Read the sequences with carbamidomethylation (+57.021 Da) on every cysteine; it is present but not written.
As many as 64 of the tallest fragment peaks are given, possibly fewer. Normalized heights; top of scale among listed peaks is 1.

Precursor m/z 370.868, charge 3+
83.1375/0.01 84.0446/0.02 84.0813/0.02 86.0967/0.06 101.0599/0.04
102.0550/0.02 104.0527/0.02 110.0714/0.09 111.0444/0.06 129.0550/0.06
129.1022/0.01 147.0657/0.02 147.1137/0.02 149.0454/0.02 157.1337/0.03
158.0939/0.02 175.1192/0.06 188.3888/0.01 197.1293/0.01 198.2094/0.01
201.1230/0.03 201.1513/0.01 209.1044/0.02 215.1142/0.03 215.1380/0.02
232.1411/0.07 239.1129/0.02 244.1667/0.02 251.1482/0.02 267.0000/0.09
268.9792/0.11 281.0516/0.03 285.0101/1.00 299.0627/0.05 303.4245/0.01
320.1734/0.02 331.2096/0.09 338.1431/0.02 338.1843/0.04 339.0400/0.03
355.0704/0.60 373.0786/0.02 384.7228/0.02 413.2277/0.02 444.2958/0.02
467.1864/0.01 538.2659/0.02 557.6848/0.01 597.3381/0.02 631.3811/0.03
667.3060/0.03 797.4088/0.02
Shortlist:
1) SLHAEELVGR, 0.99
Elemental formula: C47H79N15O16 | Calculated monoisotopic mass: 1109.5829 Da | Cleavages seen: 7 of 9 | Measured neutral mass: 1109.582 Da | Residues the ladder does not order: S1-L2, A4-E5
Matched peaks:
- 175.12: y1
- 232.14: y2
- 331.21: y3
- 444.30: y4
- 201.12: b2
- 338.18: b3
- 538.27: b5
- 667.31: b6
- 158.09: y1-NH3
- 215.11: y2-NH3
- 320.17: b3-H2O
- 84.04: imm E-H2O
- 86.10: imm L/I
- 102.06: imm E
- 110.07: imm H

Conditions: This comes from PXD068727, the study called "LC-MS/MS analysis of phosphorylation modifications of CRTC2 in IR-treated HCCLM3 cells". Source organism: Homo sapiens. The sample was digested using trypsin. MS/MS on Orbitrap Eclipse, fragmentation by HCD.